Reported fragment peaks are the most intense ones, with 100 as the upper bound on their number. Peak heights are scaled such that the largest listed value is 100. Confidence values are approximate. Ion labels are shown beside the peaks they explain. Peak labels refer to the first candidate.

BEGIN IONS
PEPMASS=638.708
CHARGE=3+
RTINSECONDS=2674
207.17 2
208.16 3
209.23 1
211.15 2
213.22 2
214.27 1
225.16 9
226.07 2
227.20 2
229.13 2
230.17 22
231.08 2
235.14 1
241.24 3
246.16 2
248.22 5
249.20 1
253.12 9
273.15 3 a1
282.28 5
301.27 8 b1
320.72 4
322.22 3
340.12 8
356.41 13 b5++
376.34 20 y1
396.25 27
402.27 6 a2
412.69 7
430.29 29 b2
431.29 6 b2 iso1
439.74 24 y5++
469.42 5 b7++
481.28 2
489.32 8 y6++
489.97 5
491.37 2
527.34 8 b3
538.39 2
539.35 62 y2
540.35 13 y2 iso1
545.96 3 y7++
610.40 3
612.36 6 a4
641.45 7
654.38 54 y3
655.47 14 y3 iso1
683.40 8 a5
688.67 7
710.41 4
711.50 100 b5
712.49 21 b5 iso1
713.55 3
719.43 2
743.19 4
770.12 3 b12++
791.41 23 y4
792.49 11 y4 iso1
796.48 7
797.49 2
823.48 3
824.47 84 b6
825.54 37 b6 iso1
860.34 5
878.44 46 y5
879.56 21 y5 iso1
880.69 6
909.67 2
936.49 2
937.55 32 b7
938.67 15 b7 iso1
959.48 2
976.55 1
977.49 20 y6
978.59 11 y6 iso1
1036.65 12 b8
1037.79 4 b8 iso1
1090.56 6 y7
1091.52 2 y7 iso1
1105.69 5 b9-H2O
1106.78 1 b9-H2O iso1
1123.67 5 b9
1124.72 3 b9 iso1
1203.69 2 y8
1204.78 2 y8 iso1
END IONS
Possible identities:
1. [TMT6plex]-AEPLALIVSHDYK[TMT6plex] (prob. 0.99)
Modified residues: a TMT 6/10/11-plex tag on the N-terminus and a TMT 6/10/11-plex tag on K13
Calculated mass: 1913.1028 Da
Matched intensity: 79%
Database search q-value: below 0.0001
Species: Mus musculus
Stretches of unproven order: L4-A5

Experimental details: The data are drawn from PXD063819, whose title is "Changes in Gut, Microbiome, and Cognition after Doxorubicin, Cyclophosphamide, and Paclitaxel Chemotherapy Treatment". The sample was taken from Mus musculus. Proteolysis: trypsin. Data acquired on Orbitrap Eclipse. MS2 resolution: low (0.5 m/z tolerance).